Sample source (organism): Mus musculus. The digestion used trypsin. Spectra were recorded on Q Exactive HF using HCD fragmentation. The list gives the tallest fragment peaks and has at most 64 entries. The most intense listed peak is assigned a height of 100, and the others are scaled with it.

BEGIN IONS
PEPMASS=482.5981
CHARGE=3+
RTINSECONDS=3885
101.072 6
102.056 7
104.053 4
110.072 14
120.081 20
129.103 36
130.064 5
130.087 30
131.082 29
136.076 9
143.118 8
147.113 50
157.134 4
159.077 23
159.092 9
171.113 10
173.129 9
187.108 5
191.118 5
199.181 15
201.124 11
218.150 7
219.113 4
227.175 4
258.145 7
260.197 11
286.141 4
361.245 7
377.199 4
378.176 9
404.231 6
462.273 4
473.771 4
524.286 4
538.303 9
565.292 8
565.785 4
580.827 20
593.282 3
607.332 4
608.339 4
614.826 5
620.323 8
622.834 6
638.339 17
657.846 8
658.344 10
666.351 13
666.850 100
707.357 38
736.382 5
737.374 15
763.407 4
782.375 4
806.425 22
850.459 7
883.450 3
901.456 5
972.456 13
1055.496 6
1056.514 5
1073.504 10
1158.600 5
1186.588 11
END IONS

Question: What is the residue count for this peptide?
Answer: Residues: 12.

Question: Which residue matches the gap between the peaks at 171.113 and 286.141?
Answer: They sit 115.028 apart, and that matches aspartate (D) (residue mass 115.027).

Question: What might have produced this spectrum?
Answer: LGDLQRSWETLK
Est. probability: 0.99
Alternatives: none

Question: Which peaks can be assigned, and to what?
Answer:
* 101.072 = immonium Q
* 102.056 = immonium E
* 129.103 = y1-H2O
* 130.087 = y1-NH3
* 143.118 = a2
* 147.113 = y1
* 159.092 = immonium W
* 171.113 = b2
* 258.145 = a3
* 260.197 = y2
* 286.141 = b3
* 361.245 = y3
* 377.199 = b7-NH3++
* 524.286 = y8++
* 580.827 = y9++
* 638.339 = y10++
* 657.846 = y11-H2O++
* 658.344 = y11-H2O++ isotope
* 666.850 = y11++
* 763.407 = y6
* 1158.600 = a10
* 1186.588 = b10
Looks chimeric with: SAVSCLWAK, 2+, precursor 482.75. Ions: b2 159.077, y2 218.150, y3 404.231, y5 620.323, y6 707.357, y7 806.425